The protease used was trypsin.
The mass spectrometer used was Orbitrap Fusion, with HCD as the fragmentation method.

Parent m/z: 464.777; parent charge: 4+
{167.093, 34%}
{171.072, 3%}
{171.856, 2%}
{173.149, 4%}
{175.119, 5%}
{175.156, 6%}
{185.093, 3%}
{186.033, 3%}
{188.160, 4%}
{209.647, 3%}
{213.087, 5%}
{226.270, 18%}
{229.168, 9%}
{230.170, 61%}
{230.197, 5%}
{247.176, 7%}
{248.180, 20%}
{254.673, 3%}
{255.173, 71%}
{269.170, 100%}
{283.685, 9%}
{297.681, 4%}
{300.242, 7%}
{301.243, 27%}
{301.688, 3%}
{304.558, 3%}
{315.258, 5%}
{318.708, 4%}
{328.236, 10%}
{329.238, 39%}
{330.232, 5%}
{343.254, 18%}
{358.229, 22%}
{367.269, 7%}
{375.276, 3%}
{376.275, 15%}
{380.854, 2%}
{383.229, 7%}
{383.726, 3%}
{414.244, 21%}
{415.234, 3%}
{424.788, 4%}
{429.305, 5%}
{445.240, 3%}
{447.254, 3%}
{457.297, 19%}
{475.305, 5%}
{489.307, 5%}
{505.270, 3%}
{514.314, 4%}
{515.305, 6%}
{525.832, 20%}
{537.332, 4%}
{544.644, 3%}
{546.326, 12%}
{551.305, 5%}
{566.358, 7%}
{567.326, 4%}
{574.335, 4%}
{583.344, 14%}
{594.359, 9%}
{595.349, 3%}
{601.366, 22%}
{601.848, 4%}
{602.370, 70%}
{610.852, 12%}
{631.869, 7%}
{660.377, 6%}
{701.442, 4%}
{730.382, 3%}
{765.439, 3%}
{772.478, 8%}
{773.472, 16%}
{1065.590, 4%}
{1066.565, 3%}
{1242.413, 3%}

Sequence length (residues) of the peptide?
Residues: 9.

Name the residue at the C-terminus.
That is lysine (K).

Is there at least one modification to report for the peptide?
Yes. To be listed: a TMT 6/10/11-plex tag on the N-terminus, carbamidomethylation on H2, a TMT 6/10/11-plex tag on K8 and a TMT 6/10/11-plex tag on K9.

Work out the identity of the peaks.
y1 +K[+229.1629] 376.275 | y2++ +K[+229.1629] 367.269 | y3++ +D 424.788 | y4++ +E 489.307 | y5++ +N 546.326 | y6++ +E 610.852 | y7++ +V 660.377 | b1 +[+229.1629]-L 343.254 | b2 +H[+57.0215] 537.332 | b2++ 269.170 | b3++ +V 318.708 | b4 +E 765.439 | b4++ 383.229 | y6-H2O++ 601.848 | a1 315.258 | cleaved tag 230.170

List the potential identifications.
[+229.1629]-LH[+57.0215]VENEDK[+229.1629]K[+229.1629]
Chance of being right: 90%
Runners-up: none in contention

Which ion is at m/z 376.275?
Ion y1 is the peak at m/z 376.275: the last residue (K), charge 1+.

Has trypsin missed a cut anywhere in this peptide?
1: after K8.